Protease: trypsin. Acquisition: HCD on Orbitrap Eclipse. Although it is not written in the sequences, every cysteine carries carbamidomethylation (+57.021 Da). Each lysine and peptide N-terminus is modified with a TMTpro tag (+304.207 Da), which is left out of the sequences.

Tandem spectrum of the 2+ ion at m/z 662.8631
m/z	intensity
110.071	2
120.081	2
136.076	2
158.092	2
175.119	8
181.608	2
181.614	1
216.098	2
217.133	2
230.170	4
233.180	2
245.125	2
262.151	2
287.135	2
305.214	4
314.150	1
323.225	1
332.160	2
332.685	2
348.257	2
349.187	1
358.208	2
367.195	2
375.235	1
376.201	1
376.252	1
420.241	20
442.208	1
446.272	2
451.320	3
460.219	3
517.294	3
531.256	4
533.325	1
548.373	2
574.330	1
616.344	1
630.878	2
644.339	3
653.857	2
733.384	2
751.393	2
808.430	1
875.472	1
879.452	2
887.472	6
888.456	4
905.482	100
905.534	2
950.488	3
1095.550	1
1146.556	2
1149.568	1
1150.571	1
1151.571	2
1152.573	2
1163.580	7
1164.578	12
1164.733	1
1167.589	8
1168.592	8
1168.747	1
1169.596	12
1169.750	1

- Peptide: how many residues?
  It has 9 residues.

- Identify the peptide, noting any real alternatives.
  DPFSQALSR - high, 99%

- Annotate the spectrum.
  y(1)+: 175.119
y(2)+: 262.151
y(3)+: 375.235
y(4)+: 446.272
y(5)+: 574.330
y(7)+: 808.430
y(8)+: 905.482
b(1)+: 420.241
b(2)+: 517.294
b(4)+: 751.393
b(5)+: 879.452
b(6)+: 950.488
y(1)-NH3+: 158.092
y(2)-NH3+: 245.125
y(3)-NH3+: 358.208
y(6)-NH3+: 644.339
y(8)-H2O+: 887.472
y(8)-NH3+: 888.456
b(4)-H2O+: 733.384
prec-H2O++: 653.857
internal SQ: 216.098
internal SQA: 287.135
internal PFS-H2O: 314.150
internal PFS: 332.160
internal PFSQ: 460.219
internal PFSQA: 531.256
immonium F: 120.081
cleaved tag: 305.214

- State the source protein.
  Splicing factor ESS-2 homolog (ESS2, Q96DF8), residues 254 to 262.